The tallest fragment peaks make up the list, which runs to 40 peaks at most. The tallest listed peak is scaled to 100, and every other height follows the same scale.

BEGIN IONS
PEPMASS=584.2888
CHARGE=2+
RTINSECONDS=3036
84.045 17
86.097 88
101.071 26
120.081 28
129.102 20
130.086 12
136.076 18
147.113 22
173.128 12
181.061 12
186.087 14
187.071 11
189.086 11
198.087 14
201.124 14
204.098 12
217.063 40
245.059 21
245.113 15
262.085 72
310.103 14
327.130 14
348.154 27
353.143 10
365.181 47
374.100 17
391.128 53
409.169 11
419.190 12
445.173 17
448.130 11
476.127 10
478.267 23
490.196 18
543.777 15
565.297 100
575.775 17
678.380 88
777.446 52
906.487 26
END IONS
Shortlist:
1. M(+15.99)NEVISLW(+31.99)K - 0.90
Modified residues: oxidation on M1 and dioxidation on W8
Formula: C51H82N12O17S
Precursor mass error: -1.0 ppm
Protein: Spectrin alpha chain, non-erythrocytic 1 (SPTAN1, A0A3Q1N827)
Protein positions: 653-661
Residues whose order the peaks leave open: M1-N2
Peaks accounted for: 84.045 (immonium E-H2O) | 86.097 (immonium L/I) | 129.102 (y1-H2O) | 130.086 (y1-NH3) | 147.113 (y1) | 173.128 (int. IS-CO) | 198.087 (b2-CH4SO) | 201.124 (int. IS) | 245.059 (b2-NH3) | 262.085 (b2) | 327.130 (b3-CH4SO) | 348.154 (y2-NH3) | 365.181 (y2) | 374.100 (b3-NH3) | 391.128 (b3) | 419.190 (int. SLW(+31.99)) | 478.267 (y3) | 490.196 (b4) | 565.297 (y4) | 575.775 (precursor-NH3++) | 678.380 (y5) | 777.446 (y6) | 906.487 (y7)

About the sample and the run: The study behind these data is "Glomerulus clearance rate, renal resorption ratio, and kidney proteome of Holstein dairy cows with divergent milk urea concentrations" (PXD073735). Species of origin: Bos taurus. Conditions of this sample: strain: German Holstein; material: kidney cortex and medulla; medium: total mixed ration, 15% crude protein. Proteolysis was carried out with trypsin. Spectrometer: Q Exactive HF.